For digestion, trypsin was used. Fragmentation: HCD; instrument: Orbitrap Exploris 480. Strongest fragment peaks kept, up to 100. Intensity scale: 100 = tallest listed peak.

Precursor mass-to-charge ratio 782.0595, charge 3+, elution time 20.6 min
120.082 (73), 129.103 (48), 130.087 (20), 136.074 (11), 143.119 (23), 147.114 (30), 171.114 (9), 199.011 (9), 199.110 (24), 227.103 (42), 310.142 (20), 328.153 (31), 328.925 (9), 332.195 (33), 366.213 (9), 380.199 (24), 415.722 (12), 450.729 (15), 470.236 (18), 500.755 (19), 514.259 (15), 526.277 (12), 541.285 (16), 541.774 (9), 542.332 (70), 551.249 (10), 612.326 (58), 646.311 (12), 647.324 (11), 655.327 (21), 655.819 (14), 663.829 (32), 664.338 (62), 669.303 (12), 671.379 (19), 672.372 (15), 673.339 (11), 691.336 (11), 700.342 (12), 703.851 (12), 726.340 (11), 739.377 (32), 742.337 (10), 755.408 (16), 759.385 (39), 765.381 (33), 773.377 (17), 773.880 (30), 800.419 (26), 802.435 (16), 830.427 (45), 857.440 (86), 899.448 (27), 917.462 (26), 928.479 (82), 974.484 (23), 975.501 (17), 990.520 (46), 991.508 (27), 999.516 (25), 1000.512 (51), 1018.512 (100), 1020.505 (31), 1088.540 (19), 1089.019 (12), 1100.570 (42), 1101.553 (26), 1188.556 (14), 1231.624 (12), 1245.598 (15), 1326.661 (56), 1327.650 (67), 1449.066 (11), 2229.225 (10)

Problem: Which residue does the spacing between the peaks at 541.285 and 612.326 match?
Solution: Gap 71.041: alanine (A), residue mass 71.037.

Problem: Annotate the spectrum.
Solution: y1+ (147.114), y3+ (332.195), y5+ (542.332), y6+ (671.379), y7+ (800.419), y8+ (857.440), y9+ (928.479), y10+ (999.516), y11+ (1100.570), y13+ (1326.661), y13++ (663.829), b6+ (541.285), b7+ (612.326), b8+ (759.385), b8++ (380.199), b9+ (830.427), b9++ (415.722), b10+ (917.462), b11+ (1018.512), b14++ (673.339), y1-H2O+ (129.103), y1-NH3+ (130.087), y11-H2O++ (541.774), y13-NH3++ (655.327), b10-H2O+ (899.448), b10-NH3++ (450.729), b11-H2O+ (1000.512), b11-H2O++ (500.755), b14-H2O+ (1327.650), b15-NH3++ (700.342), a9+ (802.435), a11+ (990.520), int. IG-CO (143.119), int. IG (171.114), int. TP (199.110), int. PE (227.103), int. TPE-H2O (310.142), int. TPE (328.153), Imm-F (120.082)

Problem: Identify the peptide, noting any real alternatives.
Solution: GRGQAAAFASTPETAAGEEPIGQK, 0.99

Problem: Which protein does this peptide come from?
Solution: UPF0251 protein C3Y92_03360 (C3Y92_03360, A0A4P6HGU3, Solidesulfovibrio carbinolicus), residues 186 to 209.

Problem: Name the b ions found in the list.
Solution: b6, b7, b8, b9, b10, b11 and b14.